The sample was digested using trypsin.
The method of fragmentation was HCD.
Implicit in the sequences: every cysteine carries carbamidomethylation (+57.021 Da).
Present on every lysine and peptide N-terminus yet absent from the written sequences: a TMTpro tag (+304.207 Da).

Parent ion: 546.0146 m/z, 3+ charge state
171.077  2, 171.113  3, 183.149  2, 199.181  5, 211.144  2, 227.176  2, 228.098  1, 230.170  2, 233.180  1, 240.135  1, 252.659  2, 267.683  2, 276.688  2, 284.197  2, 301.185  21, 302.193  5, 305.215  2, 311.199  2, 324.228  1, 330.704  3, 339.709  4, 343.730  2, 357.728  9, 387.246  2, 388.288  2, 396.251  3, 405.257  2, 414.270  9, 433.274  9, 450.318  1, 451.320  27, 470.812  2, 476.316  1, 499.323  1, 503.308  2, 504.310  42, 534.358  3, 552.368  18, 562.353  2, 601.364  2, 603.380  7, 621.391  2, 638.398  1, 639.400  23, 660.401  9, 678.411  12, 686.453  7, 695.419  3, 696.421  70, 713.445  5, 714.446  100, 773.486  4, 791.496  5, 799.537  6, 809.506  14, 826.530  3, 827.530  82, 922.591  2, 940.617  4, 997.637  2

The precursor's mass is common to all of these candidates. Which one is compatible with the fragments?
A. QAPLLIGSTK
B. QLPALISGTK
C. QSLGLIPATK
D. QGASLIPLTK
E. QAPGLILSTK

Answer: A
Matched b and y ions stand at 15 for A, 11 for B, 4 for C, 4 for D and 8 for E.

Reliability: 99%
Peak assignments:
internal IG	171.113
internal PL-CO	183.149
internal LL-CO	199.181
internal PL	211.144
internal LL	227.176
y2-H2O(2+)	267.683
y2(2+)	276.688
internal LIG	284.197
whole tag	305.215
y3-H2O(2+)	311.199
internal PLL	324.228
y4-H2O(2+)	339.709
y5-H2O(2+)	396.251
y5(2+)	405.257
b1	433.274
y1	451.320
a2	476.316
b2	504.310
y2-H2O	534.358
y2	552.368
b3	601.364
y3-H2O	621.391
y3	639.400
y4-H2O	678.411
a4	686.453
y4	696.421
b4	714.446
y5-H2O	791.496
a5	799.537
y5	809.506
b5	827.530
y6	922.591
b6	940.617
b7	997.637